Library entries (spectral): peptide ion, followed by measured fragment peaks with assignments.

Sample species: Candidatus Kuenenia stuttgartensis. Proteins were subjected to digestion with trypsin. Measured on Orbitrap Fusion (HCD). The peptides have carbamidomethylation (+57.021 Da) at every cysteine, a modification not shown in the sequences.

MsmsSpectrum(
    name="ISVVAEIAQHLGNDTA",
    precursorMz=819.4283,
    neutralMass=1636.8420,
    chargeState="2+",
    mz=np.array([1338.670, 1239.602, 1222.576, 1168.565, 1161.669, 1151.543, 1150.554, 1049.505, 1048.584, 1039.521, 978.468, 926.437, 855.401, 838.370, 837.389, 763.414, 736.342, 727.340, 722.769, 704.836, 692.376, 650.329, 629.609, 620.307, 599.343, 581.332, 537.244, 486.258, 482.263, 468.247, 450.248, 437.243, 413.242, 399.262, 392.413, 371.267, 357.215, 354.164, 354.152, 353.220, 339.204, 337.164, 321.236, 321.225, 300.193, 300.157, 296.046, 292.696, 292.686, 286.178, 282.183, 267.788, 246.080, 245.944, 245.937, 226.669, 226.662, 226.655, 226.644, 210.026, 209.567, 209.561, 209.555, 209.545, 201.124, 199.145, 194.426, 194.331, 194.325, 194.311, 183.114, 180.697, 180.692, 180.679, 178.054, 176.021, 173.472, 173.129, 171.150, 168.454, 168.449, 168.445, 168.433, 160.043, 157.411, 157.406, 157.392, 147.481, 147.418, 147.405, 138.352, 138.348, 138.345, 130.142, 130.093, 130.090, 130.087, 130.079, 122.550, 122.540]),
    rel_int=np.array([0.348, 0.748, 0.166, 0.426, 0.090, 0.116, 0.234, 0.154, 0.086, 0.412, 0.088, 0.543, 0.123, 0.118, 0.223, 0.138, 0.101, 0.446, 0.086, 0.294, 0.095, 0.145, 0.092, 0.152, 0.126, 0.182, 0.091, 0.095, 0.115, 0.246, 0.120, 0.095, 0.086, 0.143, 0.093, 0.182, 0.188, 0.086, 0.090, 0.133, 0.167, 0.106, 0.097, 0.095, 0.286, 0.101, 0.134, 0.088, 0.102, 0.172, 1.000, 0.106, 0.103, 0.098, 0.102, 0.090, 0.102, 0.095, 0.090, 0.684, 0.092, 0.111, 0.090, 0.086, 0.317, 0.089, 0.087, 0.109, 0.104, 0.109, 0.123, 0.105, 0.093, 0.098, 0.732, 0.178, 0.275, 0.086, 0.156, 0.107, 0.092, 0.095, 0.100, 0.095, 0.088, 0.107, 0.097, 0.098, 0.112, 0.095, 0.086, 0.092, 0.092, 0.099, 0.087, 0.098, 0.091, 0.089, 0.100, 0.096]),
    label=["y13", "y12", "y12-NH3", "y11", "b11", "y11-NH3", "y11-H2O", "", "b10", "y10", "", "y9", "y8", "y8-NH3", "y8-H2O", "", "", "y7", "", "", "", "", "", "y12^2+", "b6", "b11^2+", "", "", "", "", "internal-IAQH", "", "internal-VAEI", "b4", "", "a4", "internal-SVVA", "", "", "", "", "internal-AQH", "", "", "b3", "internal-VAE", "", "", "", "internal-SVV", "b3-H2O", "", "", "", "", "", "", "", "", "", "", "", "", "", "b2", "", "", "", "", "", "b2-H2O", "", "", "", "", "", "", "a2", "", "", "", "", "", "", "", "", "", "", "", "", "", "", "", "", "", "", "", "", "", ""]
)
Chance of being right: 99%